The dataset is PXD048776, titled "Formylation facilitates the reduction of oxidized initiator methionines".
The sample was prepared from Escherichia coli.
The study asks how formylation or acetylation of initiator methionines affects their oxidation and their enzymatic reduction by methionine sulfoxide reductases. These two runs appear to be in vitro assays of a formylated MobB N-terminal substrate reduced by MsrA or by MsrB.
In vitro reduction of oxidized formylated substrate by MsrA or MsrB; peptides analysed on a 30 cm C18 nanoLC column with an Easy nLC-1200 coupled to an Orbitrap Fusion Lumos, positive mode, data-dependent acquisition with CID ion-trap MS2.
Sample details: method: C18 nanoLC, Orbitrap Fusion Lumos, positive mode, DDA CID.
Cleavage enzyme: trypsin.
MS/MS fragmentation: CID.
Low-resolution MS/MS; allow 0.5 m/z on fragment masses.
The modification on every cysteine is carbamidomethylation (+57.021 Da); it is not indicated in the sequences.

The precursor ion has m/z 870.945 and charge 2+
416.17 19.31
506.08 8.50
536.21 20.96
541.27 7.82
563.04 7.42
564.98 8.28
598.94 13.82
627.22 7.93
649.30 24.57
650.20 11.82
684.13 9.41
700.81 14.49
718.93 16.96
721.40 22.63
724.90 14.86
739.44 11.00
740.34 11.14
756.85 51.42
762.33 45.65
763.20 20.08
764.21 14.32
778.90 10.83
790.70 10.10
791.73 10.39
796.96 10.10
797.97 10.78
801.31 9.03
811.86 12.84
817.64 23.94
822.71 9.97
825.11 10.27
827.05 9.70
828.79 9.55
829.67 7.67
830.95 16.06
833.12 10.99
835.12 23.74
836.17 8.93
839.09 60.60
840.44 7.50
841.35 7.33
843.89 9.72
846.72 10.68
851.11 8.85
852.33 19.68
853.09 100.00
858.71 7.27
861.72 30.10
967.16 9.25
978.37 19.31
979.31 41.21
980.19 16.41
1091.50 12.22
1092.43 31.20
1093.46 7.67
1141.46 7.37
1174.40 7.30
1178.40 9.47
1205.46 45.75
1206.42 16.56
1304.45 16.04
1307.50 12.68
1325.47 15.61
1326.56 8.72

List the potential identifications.
LDAHVLITDLSM(+15.99)PGDK
Posterior probability: 0.99

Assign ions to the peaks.
| m/z | ion |
|---|---|
| 756.85 | y14 2+ |
| 1205.46 | y11 |
| 762.33 | b7 |
| 979.31 | y9 |
| 1092.43 | y10 |
| 861.72 | parent-H2O 2+ |
| 649.30 | b6 |
| 721.40 | y13 2+ |
| 536.21 | b5 |
| 763.20 | y7 |
| 416.17 | y4 |
| 978.37 | b9 |
| 1206.42 | y11 isotope |
| 980.19 | y9 isotope |
| 1304.45 | y12 |
| 1325.47 | b12 |
| 1307.50 | b12-H2O |
| 1091.50 | b10 |
| 650.20 | y6 |
| 797.97 | b15 2+ |
| 1178.40 | b11 |
| 1326.56 | b12 isotope |
| 1093.46 | y10 isotope |
| 563.04 | y5 |

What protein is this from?
Transcriptional regulatory protein RcsB (rcsB, P69409), residues 48 to 63.

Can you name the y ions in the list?
y4, y5, y6, y7, y9, y10, y11, y12, y13 and y14.